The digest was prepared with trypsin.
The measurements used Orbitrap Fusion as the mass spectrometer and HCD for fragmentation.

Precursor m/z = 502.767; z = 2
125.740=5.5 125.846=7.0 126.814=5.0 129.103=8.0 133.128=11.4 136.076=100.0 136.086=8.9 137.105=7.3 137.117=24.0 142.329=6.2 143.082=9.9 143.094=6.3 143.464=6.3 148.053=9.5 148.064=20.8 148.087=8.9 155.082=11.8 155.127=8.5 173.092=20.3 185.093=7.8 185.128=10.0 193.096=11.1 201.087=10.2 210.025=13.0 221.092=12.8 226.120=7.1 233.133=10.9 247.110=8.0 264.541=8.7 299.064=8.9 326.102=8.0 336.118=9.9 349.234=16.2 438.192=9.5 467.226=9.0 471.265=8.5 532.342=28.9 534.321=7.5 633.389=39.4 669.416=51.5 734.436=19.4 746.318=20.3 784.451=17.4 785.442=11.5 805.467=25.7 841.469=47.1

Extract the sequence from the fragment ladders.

The precursor m/z of 502.767 at charge 2+ translates to a neutral mass of 1003.519 Da.

We read the y series from the C-terminus, starting from water plus a proton (19.018):
y1 155.127: +136.109 = K(+8.01)
y3 349.234: +194.107 = a mass that would fit P + P
y ion 669.416: +320.182 = a gap that this step does not resolve
y ion 784.451: +115.035 = D
y ion 841.469: +57.018 = G
Delta (MH+ - last y): 163.06 = Y

From the N-terminus, the b series, with one proton (1.007) as its origin:
b2 221.092: +220.085 = a gap, perhaps G + Y
b3 336.118: +115.026 = D

Combined: YGD<gap 320.182><gap 194.107>K(+8). These steps give only the mass of each gap.

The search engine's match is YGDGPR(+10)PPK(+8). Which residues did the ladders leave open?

- GPR(+10): calculated 320.184, observed 320.182
- PP: calculated 194.106, observed 194.107
Calculated mass 1003.521 Da; observed 1003.519 Da.

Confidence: 0.99
Fragment matches: 136.076 imm(Y), 137.117 y1-H2O, 155.127 y1, 193.096 a2, 221.092 b2, 336.118 b3, 349.234 y3, 669.416 y6, 784.451 y7, 841.469 y8